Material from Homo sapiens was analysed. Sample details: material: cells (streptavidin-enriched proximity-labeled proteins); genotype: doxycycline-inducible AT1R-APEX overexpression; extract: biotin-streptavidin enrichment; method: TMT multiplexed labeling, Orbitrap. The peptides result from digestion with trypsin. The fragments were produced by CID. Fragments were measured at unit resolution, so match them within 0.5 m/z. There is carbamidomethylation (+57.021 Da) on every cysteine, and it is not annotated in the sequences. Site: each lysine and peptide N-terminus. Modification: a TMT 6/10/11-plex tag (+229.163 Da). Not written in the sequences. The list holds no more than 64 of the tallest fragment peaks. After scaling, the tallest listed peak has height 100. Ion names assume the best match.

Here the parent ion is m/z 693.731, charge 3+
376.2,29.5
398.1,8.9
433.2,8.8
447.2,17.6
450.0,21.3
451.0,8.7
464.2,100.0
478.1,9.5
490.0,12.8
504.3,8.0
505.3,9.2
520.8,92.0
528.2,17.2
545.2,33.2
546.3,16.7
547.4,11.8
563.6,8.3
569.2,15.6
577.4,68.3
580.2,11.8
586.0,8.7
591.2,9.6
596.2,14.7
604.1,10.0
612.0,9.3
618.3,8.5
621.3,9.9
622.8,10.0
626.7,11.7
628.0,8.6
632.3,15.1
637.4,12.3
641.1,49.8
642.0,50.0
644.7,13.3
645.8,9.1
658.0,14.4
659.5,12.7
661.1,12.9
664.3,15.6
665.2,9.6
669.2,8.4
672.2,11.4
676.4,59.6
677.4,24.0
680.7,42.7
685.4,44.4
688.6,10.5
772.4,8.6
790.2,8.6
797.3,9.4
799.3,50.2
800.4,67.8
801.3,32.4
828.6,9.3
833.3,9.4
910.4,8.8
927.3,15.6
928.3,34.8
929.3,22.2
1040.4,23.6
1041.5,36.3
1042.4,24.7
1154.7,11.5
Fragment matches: y7^2 = 464.2; y3 = 490.0; y8^2 = 520.8; b3 = 545.2; y9^2 = 577.4; b9^2 = 641.1; y6 = 799.3; y7 = 927.3; y8 = 1040.4
Rank 1: MALFPHLLQPVLWER [tentative, 55%] or QQLLSQPQHEREK [speculative, 15%]